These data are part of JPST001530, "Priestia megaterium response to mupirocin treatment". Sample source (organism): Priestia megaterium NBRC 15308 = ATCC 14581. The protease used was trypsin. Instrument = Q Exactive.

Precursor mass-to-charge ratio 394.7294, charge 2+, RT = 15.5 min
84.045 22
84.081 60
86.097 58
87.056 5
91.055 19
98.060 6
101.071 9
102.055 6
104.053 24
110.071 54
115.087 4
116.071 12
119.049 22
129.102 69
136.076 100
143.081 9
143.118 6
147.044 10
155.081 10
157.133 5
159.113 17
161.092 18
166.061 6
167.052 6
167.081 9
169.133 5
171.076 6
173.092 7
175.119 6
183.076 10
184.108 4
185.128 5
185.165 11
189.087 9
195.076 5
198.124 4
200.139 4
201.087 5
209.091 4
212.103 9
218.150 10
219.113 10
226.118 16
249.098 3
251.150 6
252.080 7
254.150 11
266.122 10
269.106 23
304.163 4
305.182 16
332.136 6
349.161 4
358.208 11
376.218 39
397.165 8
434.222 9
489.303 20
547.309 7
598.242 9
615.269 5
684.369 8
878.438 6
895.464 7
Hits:
- EAVIASAK	50%
- EAVLASAK	50%
Leucine and isoleucine cannot be told apart here.
Measured neutral mass: 787.444 Da
Identified fragments for the first candidate: 84.045 [imm(E-H2O)], 84.081 [imm(K-NH3)], 86.097 [imm(L/I)], 102.055 [a1], 129.102 [y1-H2O], 173.092 [a2], 183.076 [b2-H2O], 200.139 [y2-H2O], 201.087 [b2], 218.150 [y2], 305.182 [y3], 358.208 [y4-H2O], 376.218 [y4], 489.303 [y5]
Probable co-eluting peptide: TSVPNHLSAEK (3+), giving 189.087 [b2], 434.222 [y4], 547.309 [y5], 684.369 [y6], 895.464 [y8]